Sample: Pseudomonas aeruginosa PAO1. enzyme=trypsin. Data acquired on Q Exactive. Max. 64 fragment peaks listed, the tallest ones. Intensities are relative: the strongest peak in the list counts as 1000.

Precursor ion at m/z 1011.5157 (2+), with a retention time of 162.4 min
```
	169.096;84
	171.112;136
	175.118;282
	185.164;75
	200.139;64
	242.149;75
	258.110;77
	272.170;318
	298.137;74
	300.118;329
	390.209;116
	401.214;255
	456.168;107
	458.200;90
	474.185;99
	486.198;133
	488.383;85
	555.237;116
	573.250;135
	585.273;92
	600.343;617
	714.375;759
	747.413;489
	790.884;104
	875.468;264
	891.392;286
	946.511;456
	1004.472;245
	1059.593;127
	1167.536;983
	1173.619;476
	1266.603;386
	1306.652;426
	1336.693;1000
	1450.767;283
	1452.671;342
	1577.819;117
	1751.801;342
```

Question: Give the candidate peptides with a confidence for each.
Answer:
  VSEEGAIYNLAQFPISQR, confident

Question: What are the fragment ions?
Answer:
* 169.10 = b2-H2O+
* 175.12 = y1+
* 242.15 = GAI internal
* 258.11 = EGA internal
* 298.14 = b3-H2O+
* 390.21 = y3+
* 555.24 = b6-H2O+
* 573.25 = b6+
* 600.34 = y5+
* 747.41 = y6+
* 875.47 = y7+
* 946.51 = y8+
* 1059.59 = y9+
* 1173.62 = y10+
* 1336.69 = y11+
Further peaks fit a co-eluting peptide: VATPSDWVYLNNFDEPR [z=2] - b2+ 171.11, y2+ 272.17, y3+ 401.21, y7+ 891.39, y8+ 1004.47, y9+ 1167.54, y10+ 1266.60, y14+ 1751.80